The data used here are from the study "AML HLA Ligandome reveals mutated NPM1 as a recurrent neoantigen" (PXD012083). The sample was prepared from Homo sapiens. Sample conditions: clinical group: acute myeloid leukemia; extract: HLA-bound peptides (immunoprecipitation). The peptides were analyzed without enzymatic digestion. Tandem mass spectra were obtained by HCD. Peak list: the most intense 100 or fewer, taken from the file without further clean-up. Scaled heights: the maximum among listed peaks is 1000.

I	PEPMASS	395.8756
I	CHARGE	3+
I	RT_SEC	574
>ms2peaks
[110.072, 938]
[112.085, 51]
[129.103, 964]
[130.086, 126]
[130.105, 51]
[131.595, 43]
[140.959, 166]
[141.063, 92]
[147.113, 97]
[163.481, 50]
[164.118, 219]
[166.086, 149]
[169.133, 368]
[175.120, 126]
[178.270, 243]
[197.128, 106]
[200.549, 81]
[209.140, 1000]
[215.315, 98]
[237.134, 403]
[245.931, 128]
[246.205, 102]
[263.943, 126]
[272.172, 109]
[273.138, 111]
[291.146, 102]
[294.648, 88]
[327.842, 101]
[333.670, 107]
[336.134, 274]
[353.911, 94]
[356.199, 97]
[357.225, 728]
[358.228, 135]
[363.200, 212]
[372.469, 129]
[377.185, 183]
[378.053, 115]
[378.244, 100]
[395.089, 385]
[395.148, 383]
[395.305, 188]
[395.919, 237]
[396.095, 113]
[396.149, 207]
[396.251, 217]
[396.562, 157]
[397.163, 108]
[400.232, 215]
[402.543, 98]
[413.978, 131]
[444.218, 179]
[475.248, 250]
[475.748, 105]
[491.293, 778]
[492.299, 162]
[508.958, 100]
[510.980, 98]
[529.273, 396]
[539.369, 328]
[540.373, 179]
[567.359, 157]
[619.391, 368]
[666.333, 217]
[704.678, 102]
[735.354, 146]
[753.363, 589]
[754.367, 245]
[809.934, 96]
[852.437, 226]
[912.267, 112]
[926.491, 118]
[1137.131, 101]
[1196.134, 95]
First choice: HVPVSHEQPR [0.99]
Modifications: none; Calculated monoisotopic mass: 1184.6051 Da; Explained intensity: 33%; Backbone bonds with an ion: 8 of 9; Species: Homo sapiens
Fragment matches: 110.072 (imm. H) | 175.120 (y1+) | 209.140 (a2+) | 237.134 (b2+) | 272.172 (y2+) | 333.670 (y5++) | 377.185 (y6++) | 400.232 (y3+) | 475.248 (y8++) | 475.748 (y8++ 13C) | 529.273 (y4+) | 666.333 (y5+) | 735.354 (y6-H2O+) | 753.363 (y6+) | 754.367 (y6+ 13C) | 852.437 (y7+)